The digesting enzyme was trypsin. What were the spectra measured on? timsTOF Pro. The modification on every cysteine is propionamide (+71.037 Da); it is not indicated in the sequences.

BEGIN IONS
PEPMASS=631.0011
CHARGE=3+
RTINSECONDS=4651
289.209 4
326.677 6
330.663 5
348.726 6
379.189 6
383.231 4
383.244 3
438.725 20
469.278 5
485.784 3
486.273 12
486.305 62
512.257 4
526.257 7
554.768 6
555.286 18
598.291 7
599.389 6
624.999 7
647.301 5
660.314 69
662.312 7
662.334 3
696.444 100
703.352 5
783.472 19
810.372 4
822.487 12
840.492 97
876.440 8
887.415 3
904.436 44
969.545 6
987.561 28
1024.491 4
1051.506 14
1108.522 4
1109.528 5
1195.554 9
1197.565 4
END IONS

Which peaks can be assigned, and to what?
- y4, 486.305
- y5 +I, 599.389
- y6 +P, 696.444
- y6++, 348.726
- y7 +S, 783.472
- y8 +G, 840.492
- y9 +F, 987.561
- b4, 486.273
- b5 +C, 660.314
- b5++, 330.663
- b6++ +P, 379.189
- b7 +F, 904.436
- b8 +F, 1051.506
- b8++, 526.257
- b9 +G, 1108.522
- b9++, 554.768
- b10 +S, 1195.554
- b10++, 598.291
- b12++ +PI, 703.352
- y4-NH3, 469.278
- y7-H2O++, 383.231
- y8-H2O, 822.487
- y9-H2O, 969.545
- b7-NH3, 887.415
- a7, 876.440
- parent-H2O+++, 624.999
- b9 isotope, 1109.528

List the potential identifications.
{"TRLDCPFFGSPIPTLR": "99%"}

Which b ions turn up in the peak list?
b4, b5, b6, b7, b8, b9, b10 and b12.